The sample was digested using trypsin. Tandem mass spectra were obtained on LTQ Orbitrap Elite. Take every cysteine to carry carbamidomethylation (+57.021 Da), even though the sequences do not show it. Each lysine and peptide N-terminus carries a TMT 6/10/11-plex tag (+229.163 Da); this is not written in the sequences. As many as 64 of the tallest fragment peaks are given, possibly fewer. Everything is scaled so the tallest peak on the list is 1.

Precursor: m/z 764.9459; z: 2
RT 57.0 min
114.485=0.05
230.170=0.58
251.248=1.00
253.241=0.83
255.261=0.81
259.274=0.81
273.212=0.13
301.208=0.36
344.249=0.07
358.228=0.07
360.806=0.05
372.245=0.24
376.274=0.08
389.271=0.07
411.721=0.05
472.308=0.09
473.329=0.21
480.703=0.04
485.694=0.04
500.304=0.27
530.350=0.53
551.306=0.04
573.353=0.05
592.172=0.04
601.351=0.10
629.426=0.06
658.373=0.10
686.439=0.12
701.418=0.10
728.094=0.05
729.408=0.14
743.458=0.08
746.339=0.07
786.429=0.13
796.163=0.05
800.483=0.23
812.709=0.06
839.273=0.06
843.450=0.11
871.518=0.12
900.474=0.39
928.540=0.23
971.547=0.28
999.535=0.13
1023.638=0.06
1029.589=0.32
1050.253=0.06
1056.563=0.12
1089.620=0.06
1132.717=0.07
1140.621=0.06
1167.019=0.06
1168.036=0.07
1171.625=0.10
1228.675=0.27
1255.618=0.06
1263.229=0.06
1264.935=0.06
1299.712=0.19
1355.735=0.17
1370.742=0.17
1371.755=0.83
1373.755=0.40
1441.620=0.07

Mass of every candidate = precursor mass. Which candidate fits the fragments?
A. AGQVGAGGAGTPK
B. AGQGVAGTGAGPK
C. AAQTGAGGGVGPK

(C)
The counts of b and y ions that match are 6 for A, 8 for B and 21 for C.

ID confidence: very high
Peak labels: intact tag = 230.170, a1 = 273.212, b1 = 301.208, a2 = 344.249, b2 = 372.245, y1 = 376.274, a3 = 472.308, y2 = 473.329, b3 = 500.304, y3 = 530.350, a4 = 573.353, b4 = 601.351, b5 = 658.373, y5 = 686.439, a6 = 701.418, b6 = 729.408, y6 = 743.458, b7 = 786.429, y7 = 800.483, b8 = 843.450, y8 = 871.518, b9 = 900.474, y9 = 928.540, a10 = 971.547, b10 = 999.535, y10 = 1029.589, b11 = 1056.563, y11-17 = 1140.621, y12 = 1228.675